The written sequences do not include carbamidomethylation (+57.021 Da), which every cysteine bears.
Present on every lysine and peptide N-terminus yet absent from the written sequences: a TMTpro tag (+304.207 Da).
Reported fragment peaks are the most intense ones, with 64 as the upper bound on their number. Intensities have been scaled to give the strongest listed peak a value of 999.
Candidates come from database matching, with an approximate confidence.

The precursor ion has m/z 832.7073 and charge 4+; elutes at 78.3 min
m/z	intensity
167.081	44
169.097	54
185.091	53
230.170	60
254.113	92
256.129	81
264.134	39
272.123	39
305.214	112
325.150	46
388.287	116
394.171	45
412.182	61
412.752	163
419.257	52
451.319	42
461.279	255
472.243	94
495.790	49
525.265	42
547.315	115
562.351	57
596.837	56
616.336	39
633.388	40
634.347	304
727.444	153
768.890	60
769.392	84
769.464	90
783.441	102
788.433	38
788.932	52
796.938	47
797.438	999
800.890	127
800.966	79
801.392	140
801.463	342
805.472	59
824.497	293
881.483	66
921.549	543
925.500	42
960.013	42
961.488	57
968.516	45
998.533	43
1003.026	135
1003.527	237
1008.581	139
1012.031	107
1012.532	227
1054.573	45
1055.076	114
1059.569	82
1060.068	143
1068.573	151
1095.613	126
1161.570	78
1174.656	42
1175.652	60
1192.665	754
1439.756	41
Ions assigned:
  727.44 y_6
  824.50 y_7 +P
  412.75 y_7^2
  921.55 y_8 +P
  461.28 y_8^2
  1008.58 y_9 +S
  1095.61 y_10 +S
  1192.67 y_11 +P
  596.84 y_11^2
  419.26 b_1 +N
  547.32 b_2 +Q
  634.35 b_3 +S
  961.49 b_6 +PTE
  1161.57 b_8 +AE
  797.44 b_9^2 +K
  881.48 b_11^2 +PA
  968.52 b_13^2 +SS
  1012.03 b_14^2 +S
  1068.57 b_15^2 +L
  495.79 y_9-H2O^2
  1174.66 y_11-H2O
  616.34 b_3-H2O
  788.43 b_9-H2O^2
  788.93 b_9-NH3^2
  1003.03 b_14-H2O^2
  1003.53 b_14-NH3^2
  1059.57 b_15-H2O^2
  1060.07 b_15-NH3^2
  167.08 internal-SP-H2O
  169.10 internal-PA
  185.09 internal-SP
  254.11 internal-PSS-H2O
  256.13 internal-PAS
  272.12 internal-PSS
  562.35 internal-EK
  633.39 internal-AEK
  305.21 cleaved tag
  1012.53 b_14^2 M+1
  1175.65 y_11-H2O M+1
Proposed peptide: NQSPTEAEKPASSSLPSSPPPQLLTR (0.99)
Modified residues: only the fixed ones
Chemical formula: C132[13C]14H241N35[15N]4O48
Explained intensity: 75%
Bonds covered: 15 of 25
Taxon: Homo sapiens
Observed mass: 3326.800 Da

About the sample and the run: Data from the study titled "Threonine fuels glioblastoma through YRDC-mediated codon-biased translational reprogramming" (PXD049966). The sample derives from Homo sapiens. Sample conditions: strain: GSC456; material: glioblastoma stem cells; health: glioblastoma; fraction: 04. Proteolytic enzyme: trypsin. Acquisition: HCD on Orbitrap Fusion Lumos.